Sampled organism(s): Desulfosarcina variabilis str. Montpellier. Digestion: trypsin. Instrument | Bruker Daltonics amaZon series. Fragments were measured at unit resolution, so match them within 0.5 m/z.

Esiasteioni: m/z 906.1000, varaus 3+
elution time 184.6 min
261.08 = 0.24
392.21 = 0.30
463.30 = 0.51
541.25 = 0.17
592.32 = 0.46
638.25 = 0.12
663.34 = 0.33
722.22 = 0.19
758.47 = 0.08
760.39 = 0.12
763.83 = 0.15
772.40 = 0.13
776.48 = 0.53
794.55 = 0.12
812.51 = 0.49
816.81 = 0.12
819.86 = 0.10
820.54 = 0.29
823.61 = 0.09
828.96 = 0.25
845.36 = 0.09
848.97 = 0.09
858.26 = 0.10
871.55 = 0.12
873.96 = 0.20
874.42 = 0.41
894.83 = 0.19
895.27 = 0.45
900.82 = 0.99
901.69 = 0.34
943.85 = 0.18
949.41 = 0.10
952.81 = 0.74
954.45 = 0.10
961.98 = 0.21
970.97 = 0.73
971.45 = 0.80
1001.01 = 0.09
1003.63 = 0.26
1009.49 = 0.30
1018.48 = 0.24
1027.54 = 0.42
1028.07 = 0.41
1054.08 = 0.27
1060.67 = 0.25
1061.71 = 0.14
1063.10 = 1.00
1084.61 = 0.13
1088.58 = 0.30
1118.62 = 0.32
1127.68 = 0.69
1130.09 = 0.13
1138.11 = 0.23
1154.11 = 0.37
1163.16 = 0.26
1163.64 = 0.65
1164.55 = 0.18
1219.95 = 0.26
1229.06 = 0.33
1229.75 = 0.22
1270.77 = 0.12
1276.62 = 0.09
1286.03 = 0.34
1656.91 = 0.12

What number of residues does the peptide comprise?
26 residues long.

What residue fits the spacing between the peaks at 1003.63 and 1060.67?
Gap 57.04: glycine (G), residue mass 57.02.

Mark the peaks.
y2 (261.08), y3 (392.21), y4 (463.30), b5 (541.25), y5 (592.32), y6 (663.34), b14++ (722.22), y7-H2O (758.47), b15++ (772.40), y7 (776.48), b8-H2O (794.55), b8 (812.51), y15++ (816.81), b16++ (828.96), y8-H2O or a9 (871.55), y16++ (873.96), y18++ (952.81), b19-H2O++ (961.98), b19++ (971.45), y9 (1003.63), y19++ (1009.49), b20-H2O++ (1018.48), b20++ (1027.54), b21-H2O++ (1054.08), y10 (1060.67), y10 isotope (1061.71), b21++ (1063.10), b11 (1084.61), y21++ (1088.58), b22-H2O++ (1118.62), b22++ (1127.68), y22++ (1138.11), b23-H2O++ (1154.11), b23++ (1163.16), b24++ (1229.06), b25-H2O++ (1276.62), b25++ (1286.03), b16 (1656.91)

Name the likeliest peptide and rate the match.
EIAQVGTISANNDETIGNIIAEAMNK
Reliability: 99%
Competing matches: none close

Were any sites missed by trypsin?
No missed sites.

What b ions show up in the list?
b5, b8, b11, b14, b15, b16, b19, b20, b21, b22, b23, b24 and b25.

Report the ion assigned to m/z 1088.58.
It is y21++ at m/z 1088.58: the last 21 residues (GTISANNDETIGNIIAEAMNK), charge 2+.